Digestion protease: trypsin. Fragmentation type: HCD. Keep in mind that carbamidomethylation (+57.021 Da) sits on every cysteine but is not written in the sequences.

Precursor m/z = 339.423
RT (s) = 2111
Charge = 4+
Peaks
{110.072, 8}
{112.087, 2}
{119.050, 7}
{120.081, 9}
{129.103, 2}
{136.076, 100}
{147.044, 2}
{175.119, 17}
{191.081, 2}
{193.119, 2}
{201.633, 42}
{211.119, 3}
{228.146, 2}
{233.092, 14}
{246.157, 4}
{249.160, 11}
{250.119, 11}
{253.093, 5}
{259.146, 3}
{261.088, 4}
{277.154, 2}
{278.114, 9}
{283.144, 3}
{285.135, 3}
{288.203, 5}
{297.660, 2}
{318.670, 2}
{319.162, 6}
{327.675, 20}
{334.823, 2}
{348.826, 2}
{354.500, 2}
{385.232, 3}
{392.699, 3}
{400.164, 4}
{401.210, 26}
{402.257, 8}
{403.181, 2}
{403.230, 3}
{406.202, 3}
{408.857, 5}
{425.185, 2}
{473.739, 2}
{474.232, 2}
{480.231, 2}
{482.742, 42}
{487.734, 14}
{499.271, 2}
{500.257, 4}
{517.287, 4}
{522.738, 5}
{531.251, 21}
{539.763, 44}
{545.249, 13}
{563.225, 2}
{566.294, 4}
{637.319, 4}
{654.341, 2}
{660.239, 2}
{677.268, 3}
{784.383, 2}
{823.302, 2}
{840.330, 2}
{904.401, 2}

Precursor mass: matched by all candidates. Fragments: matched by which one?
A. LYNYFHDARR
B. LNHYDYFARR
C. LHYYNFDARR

A, peptide LYNYFHDARR. b and y ions that find a matching peak: 11 for A, 3 for B and 5 for C.

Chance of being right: 99%
Annotation: 110.072 (imm(H)) | 112.087 (imm(R-NH3)) | 120.081 (imm(F)) | 136.076 (imm(Y)) | 175.119 (y1) | 193.119 (y3-NH3 2+) | 201.633 (y3 2+) | 228.146 (internal-AR) | 249.160 (a2) | 250.119 (internal-YN-CO) | 253.093 (internal-HD) | 259.146 (y4 2+) | 277.154 (b2) | 278.114 (internal-YN) | 285.135 (internal-FH) | 318.670 (y5-H2O 2+) | 319.162 (y5-NH3 2+) | 327.675 (y5 2+) | 385.232 (y3-NH3) | 392.699 (y6-NH3 2+) | 400.164 (internal-FHD) | 401.210 (y6 2+) | 402.257 (y3) | 425.185 (internal-NYF) | 473.739 (y7-H2O 2+) | 474.232 (y7-NH3 2+) | 480.231 (internal-HDAR) | 482.742 (y7 2+) | 499.271 (y4-H2O) | 500.257 (y4-NH3) | 517.287 (y4) | 531.251 (y8-NH3 2+) | 539.763 (y8 2+) | 563.225 (internal-YFHD) | 637.319 (y5-NH3) | 654.341 (y5) | 784.383 (y6-NH3)